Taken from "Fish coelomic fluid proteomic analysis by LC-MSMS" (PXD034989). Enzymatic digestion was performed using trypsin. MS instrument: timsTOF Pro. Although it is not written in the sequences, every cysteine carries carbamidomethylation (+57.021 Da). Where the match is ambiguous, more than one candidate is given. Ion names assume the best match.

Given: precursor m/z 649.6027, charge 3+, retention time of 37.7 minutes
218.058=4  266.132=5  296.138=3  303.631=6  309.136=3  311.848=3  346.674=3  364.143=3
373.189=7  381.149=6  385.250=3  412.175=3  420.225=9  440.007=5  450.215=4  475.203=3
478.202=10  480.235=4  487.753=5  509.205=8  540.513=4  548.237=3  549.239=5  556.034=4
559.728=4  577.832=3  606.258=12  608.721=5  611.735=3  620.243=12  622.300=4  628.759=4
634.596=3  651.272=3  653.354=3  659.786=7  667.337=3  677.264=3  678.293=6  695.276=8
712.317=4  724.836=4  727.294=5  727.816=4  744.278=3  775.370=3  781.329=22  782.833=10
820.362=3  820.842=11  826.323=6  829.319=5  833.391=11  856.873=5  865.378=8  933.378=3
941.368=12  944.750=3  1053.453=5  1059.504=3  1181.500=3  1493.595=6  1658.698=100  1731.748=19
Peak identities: 420.225 y3 +LCK, 695.276 y5 +CD, 826.323 y6 +M, 1053.453 y8 +LN, 1181.500 y9 +Q, 659.786 y10^2+ +H, 781.329 y13^2+ +GAD, 1658.698 y14 +P, 865.378 y15^2+ +A, 218.058 b2 +GC, 820.842 b15^2+, 677.264 y5-18, 651.272 y10-17^2+, 856.873 y15-17^2+, 381.149 int(DHQ), 478.202 int(PGADH), 606.258 int(PGADHQ)
Peptide call: GCAPGADHQLNMCDLCK - 99%
Modified residues: only the fixed ones
Precursor mass error: -2.1 ppm
Matched intensity: 49%
Bonds covered: 10 of 16
Protein: Serotransferrin (LOC113115492, A0A6P6R004)
Location: 475-491
Measured neutral mass: 1945.786 Da